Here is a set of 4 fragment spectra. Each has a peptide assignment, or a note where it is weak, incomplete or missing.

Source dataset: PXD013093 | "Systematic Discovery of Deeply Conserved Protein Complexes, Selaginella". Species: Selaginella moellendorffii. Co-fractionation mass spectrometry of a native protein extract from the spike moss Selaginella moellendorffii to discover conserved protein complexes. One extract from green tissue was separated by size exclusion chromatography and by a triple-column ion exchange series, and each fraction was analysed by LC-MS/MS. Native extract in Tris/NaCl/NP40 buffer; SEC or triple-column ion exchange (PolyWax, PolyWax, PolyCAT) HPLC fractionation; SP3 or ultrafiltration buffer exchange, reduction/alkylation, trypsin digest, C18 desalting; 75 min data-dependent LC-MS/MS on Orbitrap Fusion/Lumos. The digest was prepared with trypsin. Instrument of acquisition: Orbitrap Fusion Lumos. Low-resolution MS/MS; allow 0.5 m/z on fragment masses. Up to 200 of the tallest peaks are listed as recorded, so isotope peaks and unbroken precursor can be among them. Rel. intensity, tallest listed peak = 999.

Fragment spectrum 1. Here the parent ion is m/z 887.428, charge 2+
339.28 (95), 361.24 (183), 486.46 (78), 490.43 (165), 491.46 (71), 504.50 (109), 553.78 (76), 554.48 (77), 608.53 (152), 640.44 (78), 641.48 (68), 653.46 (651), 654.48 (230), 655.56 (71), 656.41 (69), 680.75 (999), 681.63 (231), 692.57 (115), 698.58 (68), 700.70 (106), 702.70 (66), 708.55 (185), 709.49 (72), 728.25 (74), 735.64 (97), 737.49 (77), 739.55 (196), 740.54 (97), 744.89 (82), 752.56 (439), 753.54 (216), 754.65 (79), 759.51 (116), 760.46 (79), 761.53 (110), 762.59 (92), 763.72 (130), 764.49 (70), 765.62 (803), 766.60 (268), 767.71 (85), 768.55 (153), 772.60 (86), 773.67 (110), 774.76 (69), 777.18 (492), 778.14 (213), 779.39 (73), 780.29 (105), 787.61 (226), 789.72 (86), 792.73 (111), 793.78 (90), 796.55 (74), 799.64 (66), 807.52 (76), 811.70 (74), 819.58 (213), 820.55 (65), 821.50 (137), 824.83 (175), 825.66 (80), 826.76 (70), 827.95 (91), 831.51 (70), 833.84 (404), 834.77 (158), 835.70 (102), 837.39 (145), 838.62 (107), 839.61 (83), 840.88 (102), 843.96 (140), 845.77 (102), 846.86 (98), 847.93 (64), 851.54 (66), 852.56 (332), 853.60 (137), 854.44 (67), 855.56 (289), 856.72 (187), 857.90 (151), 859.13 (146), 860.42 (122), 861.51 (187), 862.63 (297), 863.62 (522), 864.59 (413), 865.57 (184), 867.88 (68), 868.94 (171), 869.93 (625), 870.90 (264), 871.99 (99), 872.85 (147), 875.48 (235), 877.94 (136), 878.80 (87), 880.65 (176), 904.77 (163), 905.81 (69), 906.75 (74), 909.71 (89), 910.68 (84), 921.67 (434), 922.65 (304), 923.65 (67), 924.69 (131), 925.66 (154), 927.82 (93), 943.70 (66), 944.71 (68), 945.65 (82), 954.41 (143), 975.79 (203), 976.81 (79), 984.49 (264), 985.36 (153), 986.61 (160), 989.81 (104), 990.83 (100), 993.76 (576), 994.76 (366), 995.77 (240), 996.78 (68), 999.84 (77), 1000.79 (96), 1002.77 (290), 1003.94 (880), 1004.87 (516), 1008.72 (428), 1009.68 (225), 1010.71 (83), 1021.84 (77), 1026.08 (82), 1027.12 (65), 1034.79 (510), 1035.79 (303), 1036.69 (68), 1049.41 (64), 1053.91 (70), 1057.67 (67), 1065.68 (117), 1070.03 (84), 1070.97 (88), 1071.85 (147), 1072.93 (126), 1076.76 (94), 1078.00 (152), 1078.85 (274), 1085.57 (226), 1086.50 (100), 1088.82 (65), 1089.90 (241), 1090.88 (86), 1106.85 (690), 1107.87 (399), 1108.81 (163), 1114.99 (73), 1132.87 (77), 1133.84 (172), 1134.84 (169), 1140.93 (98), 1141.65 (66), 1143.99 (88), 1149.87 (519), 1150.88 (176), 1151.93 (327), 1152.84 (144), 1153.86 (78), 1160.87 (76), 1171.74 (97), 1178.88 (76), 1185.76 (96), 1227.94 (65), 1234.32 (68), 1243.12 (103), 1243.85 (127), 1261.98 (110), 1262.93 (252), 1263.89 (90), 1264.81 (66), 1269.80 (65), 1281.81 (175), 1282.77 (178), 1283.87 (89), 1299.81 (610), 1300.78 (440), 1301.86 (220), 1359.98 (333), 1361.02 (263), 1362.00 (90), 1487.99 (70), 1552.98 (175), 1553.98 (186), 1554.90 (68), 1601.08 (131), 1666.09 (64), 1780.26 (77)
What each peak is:
504.50 y4
708.55 y6
765.62 y7
864.59 y8
921.67 y9
1034.79 y10
1133.84 y11
780.29 y14++
640.44 b5
739.55 b6
852.56 b7
1008.72 b9
1065.68 b10
1269.80 b12
486.46 y4-H2O
709.49 y6 isotope
740.54 b6 isotope
766.60 y7 isotope
853.60 b7 isotope
865.57 y8 isotope
922.65 y9 isotope
1009.68 b9 isotope
1035.79 y10 isotope
Sequence: VDM[Oxidation]DYVLGVGGFDLEK with an M+1 precursor
Confidence: 80%
Alternative assignments: other - 20%
Observed mass: 1772.841 Da (M+1 peak)

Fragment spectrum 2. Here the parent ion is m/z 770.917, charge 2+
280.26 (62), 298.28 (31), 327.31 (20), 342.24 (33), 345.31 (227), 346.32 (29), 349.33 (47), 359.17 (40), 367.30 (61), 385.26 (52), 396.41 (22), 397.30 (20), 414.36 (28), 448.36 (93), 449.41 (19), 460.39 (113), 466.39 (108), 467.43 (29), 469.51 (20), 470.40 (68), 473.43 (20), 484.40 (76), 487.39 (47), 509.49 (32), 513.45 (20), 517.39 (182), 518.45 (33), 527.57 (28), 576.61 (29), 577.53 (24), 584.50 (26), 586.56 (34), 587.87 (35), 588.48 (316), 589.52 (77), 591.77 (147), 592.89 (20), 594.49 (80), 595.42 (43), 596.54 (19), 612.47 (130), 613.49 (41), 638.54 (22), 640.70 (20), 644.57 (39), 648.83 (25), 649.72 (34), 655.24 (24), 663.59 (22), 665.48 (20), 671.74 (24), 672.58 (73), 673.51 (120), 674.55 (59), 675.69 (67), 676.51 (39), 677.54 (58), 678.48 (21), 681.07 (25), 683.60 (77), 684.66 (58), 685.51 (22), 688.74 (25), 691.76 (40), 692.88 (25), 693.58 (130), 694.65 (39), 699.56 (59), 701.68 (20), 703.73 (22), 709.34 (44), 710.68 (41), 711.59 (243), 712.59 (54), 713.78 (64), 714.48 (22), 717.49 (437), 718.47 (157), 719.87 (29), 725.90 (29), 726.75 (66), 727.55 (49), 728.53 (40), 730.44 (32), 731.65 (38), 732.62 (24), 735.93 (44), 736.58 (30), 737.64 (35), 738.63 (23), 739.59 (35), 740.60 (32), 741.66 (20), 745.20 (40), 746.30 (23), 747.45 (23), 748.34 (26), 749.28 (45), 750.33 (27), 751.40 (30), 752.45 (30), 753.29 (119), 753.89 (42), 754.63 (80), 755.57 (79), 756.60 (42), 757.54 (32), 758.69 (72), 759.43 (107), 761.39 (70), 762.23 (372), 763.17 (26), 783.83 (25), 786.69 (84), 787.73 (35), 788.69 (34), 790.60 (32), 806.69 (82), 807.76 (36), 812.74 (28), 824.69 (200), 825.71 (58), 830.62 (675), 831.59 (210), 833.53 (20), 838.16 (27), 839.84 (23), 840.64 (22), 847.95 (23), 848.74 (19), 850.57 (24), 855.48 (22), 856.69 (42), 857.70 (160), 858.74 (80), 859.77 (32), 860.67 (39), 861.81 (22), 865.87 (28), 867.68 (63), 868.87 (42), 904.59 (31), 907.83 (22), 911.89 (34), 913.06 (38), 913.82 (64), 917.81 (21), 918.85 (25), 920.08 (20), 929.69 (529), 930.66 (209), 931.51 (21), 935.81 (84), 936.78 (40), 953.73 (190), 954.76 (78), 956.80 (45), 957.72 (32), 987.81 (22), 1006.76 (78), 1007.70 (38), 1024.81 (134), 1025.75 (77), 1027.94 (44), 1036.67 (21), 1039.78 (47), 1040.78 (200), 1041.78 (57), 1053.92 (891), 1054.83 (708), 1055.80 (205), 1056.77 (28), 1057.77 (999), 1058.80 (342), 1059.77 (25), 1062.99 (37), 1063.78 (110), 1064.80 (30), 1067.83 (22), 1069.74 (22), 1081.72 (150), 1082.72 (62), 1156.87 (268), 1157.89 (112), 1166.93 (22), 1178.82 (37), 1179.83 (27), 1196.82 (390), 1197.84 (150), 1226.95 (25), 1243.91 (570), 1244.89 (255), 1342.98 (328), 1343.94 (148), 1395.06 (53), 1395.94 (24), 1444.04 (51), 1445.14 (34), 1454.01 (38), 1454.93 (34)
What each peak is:
345.31 y3
460.39 y4
517.39 y5
588.48 y6
717.49 y7
830.62 y8
929.69 y9
1057.77 y10
1156.87 y11
1243.91 y12
1342.98 y13
1444.04 y14
298.28 b3
484.40 b5
612.47 b6
711.59 b7
824.69 b8
953.73 b9
1024.81 b10
1081.72 b11
1196.82 b12
699.56 y7-H2O
1040.78 y10-NH3
466.39 b5-H2O
594.49 b6-H2O
693.58 b7-H2O
806.69 b8-H2O
1006.76 b10-H2O
1063.78 b11-H2O
1178.82 b12-H2O
584.50 a6
762.23 precursor-H2O++
467.43 b5-H2O isotope
518.45 y5 isotope
589.52 y6 isotope
613.49 b6 isotope
712.59 b7 isotope
718.47 y7 isotope
807.76 b8-H2O isotope
825.71 b8 isotope
831.59 y8 isotope
930.66 y9 isotope
954.76 b9 isotope
1025.75 b10 isotope
1041.78 y10-NH3 isotope
1058.80 y10 isotope
1082.72 b11 isotope
1157.89 y11 isotope
1197.84 b12 isotope
1244.89 y12 isotope
1343.94 y13 isotope
1445.14 y14 isotope
Sequence: PTVSVQVLEAGDPTK
Confidence: 99%
Backbone bonds with an ion: 12 of 14
Observed mass: 1539.819 Da

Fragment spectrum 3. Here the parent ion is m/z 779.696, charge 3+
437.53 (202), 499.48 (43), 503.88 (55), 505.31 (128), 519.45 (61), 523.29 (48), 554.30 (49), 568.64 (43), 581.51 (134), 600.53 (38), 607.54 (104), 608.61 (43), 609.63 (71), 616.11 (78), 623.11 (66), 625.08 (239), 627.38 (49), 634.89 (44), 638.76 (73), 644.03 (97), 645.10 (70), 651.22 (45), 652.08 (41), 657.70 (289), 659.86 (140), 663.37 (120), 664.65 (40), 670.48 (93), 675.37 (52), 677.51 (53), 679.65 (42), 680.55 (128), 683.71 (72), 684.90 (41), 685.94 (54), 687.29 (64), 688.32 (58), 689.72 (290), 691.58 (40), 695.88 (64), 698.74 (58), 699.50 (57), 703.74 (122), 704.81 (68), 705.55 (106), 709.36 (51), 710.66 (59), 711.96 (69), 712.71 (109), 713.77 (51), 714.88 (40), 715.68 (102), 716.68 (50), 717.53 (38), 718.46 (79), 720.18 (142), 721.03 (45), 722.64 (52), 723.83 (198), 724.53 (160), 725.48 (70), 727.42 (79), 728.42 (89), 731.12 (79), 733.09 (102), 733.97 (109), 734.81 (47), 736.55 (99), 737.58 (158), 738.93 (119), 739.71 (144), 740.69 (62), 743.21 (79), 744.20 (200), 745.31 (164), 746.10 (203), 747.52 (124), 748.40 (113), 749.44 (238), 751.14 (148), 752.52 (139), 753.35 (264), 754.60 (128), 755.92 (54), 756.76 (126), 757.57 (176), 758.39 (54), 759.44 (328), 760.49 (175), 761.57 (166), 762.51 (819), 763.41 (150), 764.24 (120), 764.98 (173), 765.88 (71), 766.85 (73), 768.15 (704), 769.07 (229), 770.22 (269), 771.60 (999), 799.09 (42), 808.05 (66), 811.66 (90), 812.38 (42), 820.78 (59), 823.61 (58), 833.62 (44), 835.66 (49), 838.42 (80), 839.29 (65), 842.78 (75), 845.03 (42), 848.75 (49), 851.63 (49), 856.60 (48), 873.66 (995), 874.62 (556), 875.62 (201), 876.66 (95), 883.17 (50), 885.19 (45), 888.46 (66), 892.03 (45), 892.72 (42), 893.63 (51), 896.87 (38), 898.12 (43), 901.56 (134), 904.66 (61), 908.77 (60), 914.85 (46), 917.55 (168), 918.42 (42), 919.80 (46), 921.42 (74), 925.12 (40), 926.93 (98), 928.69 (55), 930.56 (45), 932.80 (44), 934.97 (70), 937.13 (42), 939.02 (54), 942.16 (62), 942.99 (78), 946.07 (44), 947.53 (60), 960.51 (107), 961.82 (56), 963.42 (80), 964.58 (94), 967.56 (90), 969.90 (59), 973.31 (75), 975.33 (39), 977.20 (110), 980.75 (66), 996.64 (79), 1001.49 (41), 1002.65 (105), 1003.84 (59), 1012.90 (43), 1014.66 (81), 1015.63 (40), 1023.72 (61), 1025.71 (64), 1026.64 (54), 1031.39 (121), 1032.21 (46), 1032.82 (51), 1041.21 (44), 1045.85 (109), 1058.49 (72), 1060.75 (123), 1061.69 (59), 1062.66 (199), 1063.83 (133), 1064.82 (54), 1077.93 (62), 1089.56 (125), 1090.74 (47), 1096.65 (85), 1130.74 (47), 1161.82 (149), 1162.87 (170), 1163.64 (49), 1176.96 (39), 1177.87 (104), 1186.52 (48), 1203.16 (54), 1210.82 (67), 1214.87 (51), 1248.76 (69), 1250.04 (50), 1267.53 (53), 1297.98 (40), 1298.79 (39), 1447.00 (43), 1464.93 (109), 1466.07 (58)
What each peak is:
1002.65 y9
1089.56 y10
505.31 b4
663.37 b6
720.18 b7
963.42 b10
1062.66 b11
581.51 b12++
625.08 b13++
733.09 b15++
759.44 y7-NH3
723.83 y14++ or b15-H2O++
873.66 y18++ or y8
1031.39 b21++ or y21++
721.03 b7 isotope
760.49 y7-NH3 isotope
1003.84 y9 isotope
1063.83 b11 isotope
1090.74 y10 isotope
Sequence: FEEVSAGN[Deamidated]GAVVSSEPASVNEEK
Confidence: 85%
Alternative assignments: other - 15%
Backbone bonds with an ion: 9 of 22
From protein: Rhodanese domain-containing protein (SELMODRAFT_448468, D8T7K0)
Position in protein: 357-379
Observed mass: 2336.066 Da

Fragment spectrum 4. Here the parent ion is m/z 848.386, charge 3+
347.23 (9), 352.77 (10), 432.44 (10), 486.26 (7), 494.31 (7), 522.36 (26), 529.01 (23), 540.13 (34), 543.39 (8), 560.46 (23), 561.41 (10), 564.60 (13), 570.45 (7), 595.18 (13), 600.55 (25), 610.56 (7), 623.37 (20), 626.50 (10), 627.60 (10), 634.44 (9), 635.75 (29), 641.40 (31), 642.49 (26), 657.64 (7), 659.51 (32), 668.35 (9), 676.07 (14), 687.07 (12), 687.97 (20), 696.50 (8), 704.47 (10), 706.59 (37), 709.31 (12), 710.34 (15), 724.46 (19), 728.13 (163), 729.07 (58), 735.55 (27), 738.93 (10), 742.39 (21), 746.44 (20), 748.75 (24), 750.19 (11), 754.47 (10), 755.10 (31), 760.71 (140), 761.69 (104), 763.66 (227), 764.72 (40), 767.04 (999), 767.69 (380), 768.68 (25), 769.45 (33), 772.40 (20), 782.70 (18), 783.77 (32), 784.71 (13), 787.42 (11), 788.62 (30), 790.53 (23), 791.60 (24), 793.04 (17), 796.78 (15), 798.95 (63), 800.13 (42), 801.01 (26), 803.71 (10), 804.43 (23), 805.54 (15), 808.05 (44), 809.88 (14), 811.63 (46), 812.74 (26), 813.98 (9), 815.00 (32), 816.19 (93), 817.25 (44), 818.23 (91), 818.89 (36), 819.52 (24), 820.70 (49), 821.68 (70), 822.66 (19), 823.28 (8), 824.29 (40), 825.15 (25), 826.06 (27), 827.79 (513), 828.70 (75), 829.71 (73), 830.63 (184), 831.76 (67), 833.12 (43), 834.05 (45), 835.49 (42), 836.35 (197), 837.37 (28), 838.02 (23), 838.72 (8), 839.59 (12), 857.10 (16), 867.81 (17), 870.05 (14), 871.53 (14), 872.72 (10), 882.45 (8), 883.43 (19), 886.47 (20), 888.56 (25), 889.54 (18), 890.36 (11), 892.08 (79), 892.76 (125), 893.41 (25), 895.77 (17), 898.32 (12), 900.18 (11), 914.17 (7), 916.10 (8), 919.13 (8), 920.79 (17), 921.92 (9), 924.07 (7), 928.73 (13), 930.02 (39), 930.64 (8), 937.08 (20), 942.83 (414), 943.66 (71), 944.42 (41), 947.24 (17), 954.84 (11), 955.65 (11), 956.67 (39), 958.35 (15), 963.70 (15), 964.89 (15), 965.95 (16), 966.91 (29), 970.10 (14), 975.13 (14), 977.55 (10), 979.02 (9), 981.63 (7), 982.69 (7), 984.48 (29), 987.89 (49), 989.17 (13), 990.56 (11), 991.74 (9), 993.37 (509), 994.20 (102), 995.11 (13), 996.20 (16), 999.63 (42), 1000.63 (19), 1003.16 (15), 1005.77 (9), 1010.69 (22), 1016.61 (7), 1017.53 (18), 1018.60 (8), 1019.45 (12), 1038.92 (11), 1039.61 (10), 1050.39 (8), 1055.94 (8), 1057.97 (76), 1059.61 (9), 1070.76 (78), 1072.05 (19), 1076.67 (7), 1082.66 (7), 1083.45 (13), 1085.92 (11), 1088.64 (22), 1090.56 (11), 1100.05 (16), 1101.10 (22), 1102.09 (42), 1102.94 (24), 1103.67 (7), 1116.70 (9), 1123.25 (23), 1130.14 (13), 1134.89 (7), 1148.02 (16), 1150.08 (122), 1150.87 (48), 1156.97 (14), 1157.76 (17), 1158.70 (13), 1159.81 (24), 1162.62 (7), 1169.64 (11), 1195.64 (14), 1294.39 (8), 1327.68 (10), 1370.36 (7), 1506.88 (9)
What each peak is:
999.63 y8
728.13 y14++
827.79 y17++
892.08 y18++
942.83 y19++
993.37 y20++
1101.10 y22++
767.04 y23+++
763.66 y15++ or b17-H2O++
1000.63 y8 isotope
Sequence: EDPSETTEGAAGQAAAGARPDQQER with an M+1 precursor
Confidence: 70%
Alternative assignments: EDPSETTEGAAGQ[Deamidated]AAAGARPDQQER - 25%
A deamidated peptide is hard to tell from a heavier isotope of the unmodified one.
Observed mass: 2542.136 Da (M+1 peak)